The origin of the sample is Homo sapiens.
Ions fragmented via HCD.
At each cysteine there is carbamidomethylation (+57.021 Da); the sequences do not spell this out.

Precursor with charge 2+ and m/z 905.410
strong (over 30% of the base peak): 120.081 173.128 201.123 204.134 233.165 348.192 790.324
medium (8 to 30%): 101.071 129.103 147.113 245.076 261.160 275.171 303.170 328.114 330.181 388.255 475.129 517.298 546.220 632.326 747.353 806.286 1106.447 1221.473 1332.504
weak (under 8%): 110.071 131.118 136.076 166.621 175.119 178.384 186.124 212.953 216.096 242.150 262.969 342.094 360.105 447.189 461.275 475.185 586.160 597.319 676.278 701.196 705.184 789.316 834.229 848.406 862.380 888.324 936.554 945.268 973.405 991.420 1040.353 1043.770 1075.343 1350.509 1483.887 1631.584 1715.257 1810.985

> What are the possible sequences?
SLFLQDDEDDDELAGK
Probability: 99%
Also possible: none

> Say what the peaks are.
101.071 -> imm. Q | 120.081 -> imm. F | 129.103 -> y1-H2O | 147.113 -> y1 | 173.128 -> a2 | 186.124 -> y2-H2O | 201.123 -> b2 | 204.134 -> y2 | 233.165 -> internal LF-CO | 242.150 -> internal LQ | 245.076 -> internal DE | 261.160 -> internal LF | 275.171 -> y3 | 330.181 -> b3-H2O | 342.094 -> internal DDE-H2O | 348.192 -> b3 | 360.105 -> internal DDE | 388.255 -> y4 | 461.275 -> b4 | 475.129 -> internal DDED | 517.298 -> y5 | 632.326 -> y6 | 747.353 -> y7 | 862.380 -> y8 | 973.405 -> y9-H2O | 991.420 -> y9 | 1106.447 -> y10 | 1221.473 -> y11 | 1332.504 -> y12-NH3